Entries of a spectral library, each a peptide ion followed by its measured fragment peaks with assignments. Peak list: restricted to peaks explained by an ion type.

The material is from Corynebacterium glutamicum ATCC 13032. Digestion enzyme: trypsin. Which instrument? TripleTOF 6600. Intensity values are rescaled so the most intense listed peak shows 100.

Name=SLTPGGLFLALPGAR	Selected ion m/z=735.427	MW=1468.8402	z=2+
       mz   int (%) assignment
=============================
  173.128       100        a2
  175.121        35        y1
  201.125        44        b2
  325.186        17 internal PGGL
  383.204        75    y4-NH3
  400.227        80        y4
  472.255        15 internal PGGLF
  513.314        61        y5
  584.351        64        y6
  680.411        17    y7-NH3
  697.424        91        y7
  844.503        82        y8
 1014.612        35       y10
 1071.637        67       y11
 1168.678       100       y12
Assignment confidence: 99%

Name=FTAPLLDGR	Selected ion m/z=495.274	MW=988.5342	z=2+
       mz   int (%) assignment
=============================
  120.082       100 immonium F
  158.093        18    y1-NH3
  221.131        15        a2
  231.114        56    b2-H2O
  232.141        96        y2
  347.167         9        y3
  460.251        35        y4
  573.340        39        y5
  653.352         6    y6-NH3
  670.386        60        y6
  741.434        21        y7
Assignment confidence: 99%

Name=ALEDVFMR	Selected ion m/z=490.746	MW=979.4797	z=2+
       mz   int (%) assignment
=============================
  120.080        68 immonium F
  157.131        47        a2
  175.120        53        y1
  552.301       100        y4
  667.326        29        y5
  796.362        38        y6
Assignment confidence: 98%

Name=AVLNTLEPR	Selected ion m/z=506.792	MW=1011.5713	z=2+
       mz   int (%) assignment
=============================
  112.088        11 immonium R-NH3
  143.119        90        a2
  171.114        26        b2
  175.120        38        y1
  255.148        57    y2-NH3
  272.173       100        y2
  329.185        16 internal LNT
  401.213        14        y3
  514.304        17        y4
  615.347        36        y5
  711.390        12    y6-H2O
  712.362        22    y6-NH3
  729.392        70        y6
  824.462         8    y7-H2O
  825.453        17    y7-NH3
  842.466        35        y7
Assignment confidence: 99%